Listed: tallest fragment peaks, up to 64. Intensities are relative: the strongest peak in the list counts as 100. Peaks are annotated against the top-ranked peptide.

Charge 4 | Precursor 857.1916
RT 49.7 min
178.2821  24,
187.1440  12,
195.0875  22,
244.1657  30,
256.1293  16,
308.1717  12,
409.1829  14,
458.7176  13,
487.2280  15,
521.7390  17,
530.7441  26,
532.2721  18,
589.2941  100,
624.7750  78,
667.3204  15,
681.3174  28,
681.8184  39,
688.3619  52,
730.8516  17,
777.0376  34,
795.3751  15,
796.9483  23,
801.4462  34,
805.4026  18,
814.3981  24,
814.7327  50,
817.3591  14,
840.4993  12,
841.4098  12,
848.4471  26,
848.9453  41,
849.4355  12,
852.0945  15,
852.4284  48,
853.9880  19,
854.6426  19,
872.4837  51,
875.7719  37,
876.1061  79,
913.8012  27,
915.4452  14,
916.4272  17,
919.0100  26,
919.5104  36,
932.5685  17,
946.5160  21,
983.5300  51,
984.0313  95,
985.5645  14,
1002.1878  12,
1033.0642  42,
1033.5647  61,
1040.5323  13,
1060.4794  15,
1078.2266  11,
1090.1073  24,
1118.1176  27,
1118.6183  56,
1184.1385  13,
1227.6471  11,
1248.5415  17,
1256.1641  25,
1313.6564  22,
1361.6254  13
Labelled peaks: 589.2941 y7; 984.0313 y19²⁺ isotope; 876.1061 b24³⁺ isotope; 624.7750 b12²⁺; 1033.5647 y20²⁺ isotope; 1118.6183 y22²⁺ isotope; 688.3619 y8; 872.4837 y10; 983.5300 y19²⁺; 814.7327 b22³⁺ isotope; 1033.0642 y20²⁺; 681.8184 b13²⁺ isotope; 875.7719 b24³⁺; 919.5104 y18²⁺ isotope; 801.4462 y9; 244.1657 y2; 681.3174 b13²⁺; 1118.1176 y22²⁺; 530.7441 b10²⁺; 919.0100 y18²⁺; 814.3981 b22³⁺; 796.9483 y16²⁺; 195.0875 b2; 532.2721 y6; 521.7390 b10-H2O²⁺; 730.8516 b14²⁺; 916.4272 b8; 1248.5415 b12; 852.0945 b23³⁺; 1060.4794 b10; 487.2280 b9²⁺; 795.3751 b15²⁺; 409.1829 b7²⁺; 985.5645 y11; 817.3591 b7; 1361.6254 b13; 458.7176 b8²⁺; 308.1717 b3
Ranked matches: {"GHLDHEQVGSMGLVEMLHRSNLLALVGGGSSPK": "very high, 99%"}
PTMs: none | Formula: C146H241N45O46S2 | Theoretical neutral mass: 3424.7344 Da | Precursor error: +0.9 ppm | Intensity explained: 71% | Measured neutral mass: 3424.737 Da | Order not fixed by the main ion series: G1-H2, D4-Q7, M16-L17, H18-L22, G28-S31, P32-K33

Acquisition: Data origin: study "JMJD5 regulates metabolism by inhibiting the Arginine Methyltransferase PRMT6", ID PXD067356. Organisms in this study: Homo sapiens and Mus musculus. Sample details: genotype: JMJD5 catalytically dead mutant. Digestion: trypsin. Mass spectrometer: Orbitrap Fusion Lumos. Fragmentation method: HCD.